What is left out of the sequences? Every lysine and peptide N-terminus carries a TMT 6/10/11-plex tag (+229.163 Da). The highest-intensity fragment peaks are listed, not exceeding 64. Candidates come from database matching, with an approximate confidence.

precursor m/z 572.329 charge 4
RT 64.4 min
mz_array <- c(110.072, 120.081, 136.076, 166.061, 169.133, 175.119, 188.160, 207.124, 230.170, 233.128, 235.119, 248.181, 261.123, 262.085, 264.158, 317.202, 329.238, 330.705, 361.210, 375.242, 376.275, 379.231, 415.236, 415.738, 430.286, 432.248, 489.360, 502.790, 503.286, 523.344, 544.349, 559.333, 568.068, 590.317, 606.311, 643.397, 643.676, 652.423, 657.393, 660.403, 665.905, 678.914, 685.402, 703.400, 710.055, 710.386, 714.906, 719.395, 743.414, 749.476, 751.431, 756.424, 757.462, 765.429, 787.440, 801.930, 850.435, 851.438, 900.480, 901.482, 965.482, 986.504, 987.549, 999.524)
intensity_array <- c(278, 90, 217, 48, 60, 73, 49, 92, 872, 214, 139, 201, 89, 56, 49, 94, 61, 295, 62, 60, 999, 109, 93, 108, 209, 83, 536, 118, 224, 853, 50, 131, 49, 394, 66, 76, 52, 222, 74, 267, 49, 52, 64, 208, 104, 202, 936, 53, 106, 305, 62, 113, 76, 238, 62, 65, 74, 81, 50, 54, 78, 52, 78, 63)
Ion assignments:
y1 376.275
b11^2 714.906
tag ion 230.170
y2 523.344
y3^2 330.705
imm H 110.072
y3 660.403
b12^2 765.429
imm Y 136.076
b2 430.286
internal PH 235.119
b8^2 559.333
b7^2 502.790
b12-18^2 756.424
y4^2 379.231
b1 317.202
internal PH-28 207.124
imm F 120.081
b7-17 987.549
y4 757.462
b10^2 657.393
b5 685.402
p-17^4 568.068
Interpretation: SLPTGYRLPVDTPHFK
Estimated confidence: very high, 99%
Mods: only the fixed ones
Chemical formula: C101[13C]8H170N24[15N]2O27
Theoretical neutral mass: 2285.2938 Da
Bond coverage: 11 of 15
Measured neutral mass: 2285.287 Da
Order not shown by the fragments: P3-G5, Y6-R7, P9-V10
Probably mixed in: MAASIM(+15.99)NPYIK [z=3] - b2 432.248, y2 489.360, b3 503.286, b4 590.317, y3 652.423, b5 703.400, y4 749.476, b6 850.435

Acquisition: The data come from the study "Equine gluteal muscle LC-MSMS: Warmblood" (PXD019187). Species sampled: Equus caballus. Snap-frozen gluteal muscle in RIPA buffer; FASP trypsin digest; C18 desalting; TMT10 labelling, pooled; OFFGEL fractionation into 12 fractions; EASY-nLC 1200 C18 nano-LC; Q Exactive HF-X, top 20 HCD. Digestion of the proteins employed trypsin.